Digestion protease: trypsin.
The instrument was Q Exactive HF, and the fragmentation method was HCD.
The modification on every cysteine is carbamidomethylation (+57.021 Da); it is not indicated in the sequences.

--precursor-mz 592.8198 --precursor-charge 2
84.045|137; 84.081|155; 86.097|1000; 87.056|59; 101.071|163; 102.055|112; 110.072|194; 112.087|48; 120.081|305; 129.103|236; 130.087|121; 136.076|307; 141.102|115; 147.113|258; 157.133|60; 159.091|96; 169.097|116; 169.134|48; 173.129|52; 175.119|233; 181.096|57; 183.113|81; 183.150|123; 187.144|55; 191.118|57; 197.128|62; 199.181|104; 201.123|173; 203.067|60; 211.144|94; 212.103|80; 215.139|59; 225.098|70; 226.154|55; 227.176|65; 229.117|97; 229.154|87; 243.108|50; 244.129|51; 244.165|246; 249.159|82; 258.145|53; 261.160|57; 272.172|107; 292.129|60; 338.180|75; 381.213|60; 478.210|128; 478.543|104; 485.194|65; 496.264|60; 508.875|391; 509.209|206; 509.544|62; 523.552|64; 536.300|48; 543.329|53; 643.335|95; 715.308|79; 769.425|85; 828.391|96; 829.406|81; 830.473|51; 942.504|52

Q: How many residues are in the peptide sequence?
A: 10 amino acid residues.

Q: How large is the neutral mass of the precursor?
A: 1183.625 Da, where the mass equals 2 times (m/z − 1.00728).

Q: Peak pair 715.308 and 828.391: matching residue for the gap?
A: The difference is 113.083, which corresponds to leucine or isoleucine (L/I), residue mass 113.084.

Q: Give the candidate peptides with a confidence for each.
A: IDDFSHLLPK, 98%

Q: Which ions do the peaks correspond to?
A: 86.097 = L/I immonium | 120.081 = F immonium | 147.113 = y1 | 244.165 = y2 | 129.103 = y1-18 | 110.072 = H immonium | 201.123 = a2 | 84.081 = K-17 immonium | 130.087 = y1-17 | 229.117 = b2 | 828.391 = b7 | 715.308 = b6 | 338.180 = internal-SHL | 226.154 = y2-18

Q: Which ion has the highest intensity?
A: The ion observed at m/z 86.097 is L/I immonium. It represents the immonium ion of leucine or isoleucine.